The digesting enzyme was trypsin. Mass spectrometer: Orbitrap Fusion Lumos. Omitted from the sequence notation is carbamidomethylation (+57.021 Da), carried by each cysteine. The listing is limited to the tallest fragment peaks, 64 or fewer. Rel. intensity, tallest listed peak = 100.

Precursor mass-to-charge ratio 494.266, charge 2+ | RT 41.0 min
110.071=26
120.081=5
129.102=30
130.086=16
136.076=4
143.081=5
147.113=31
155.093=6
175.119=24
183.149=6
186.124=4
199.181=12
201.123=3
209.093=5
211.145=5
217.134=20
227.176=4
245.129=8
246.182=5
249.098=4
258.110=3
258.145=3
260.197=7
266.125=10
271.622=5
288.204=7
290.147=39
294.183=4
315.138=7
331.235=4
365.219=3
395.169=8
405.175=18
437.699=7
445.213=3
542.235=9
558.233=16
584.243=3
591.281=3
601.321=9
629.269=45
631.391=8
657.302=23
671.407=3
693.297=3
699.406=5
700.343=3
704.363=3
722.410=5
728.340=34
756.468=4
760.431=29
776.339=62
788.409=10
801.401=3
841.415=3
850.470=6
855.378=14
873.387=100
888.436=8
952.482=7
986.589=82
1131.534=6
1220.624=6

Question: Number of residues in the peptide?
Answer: Residues: 8.

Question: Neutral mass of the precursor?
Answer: By the relation M = (m/z − 1.00728) × 2, M is 986.517 Da.

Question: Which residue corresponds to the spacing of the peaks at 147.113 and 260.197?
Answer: That is a gap of 113.084, so it matches leucine or isoleucine (L/I) (residue mass 113.084).

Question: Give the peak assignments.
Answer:
mz,ion
147.113,y1
260.197,y2
331.235,y3
722.410,y6
850.470,y7
266.125,b2
395.169,b3
558.233,b4
657.302,b5
728.340,b6
841.415,b7
129.102,y1-H2O
130.086,y1-NH3
249.098,b2-NH3
700.343,a6
110.071,immonium H
136.076,immonium Y

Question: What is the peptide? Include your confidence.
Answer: HQEYVAIK (prob. 99%)

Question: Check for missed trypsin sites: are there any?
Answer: Zero.

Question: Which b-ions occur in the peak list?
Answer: b2, b3, b4, b5, b6 and b7.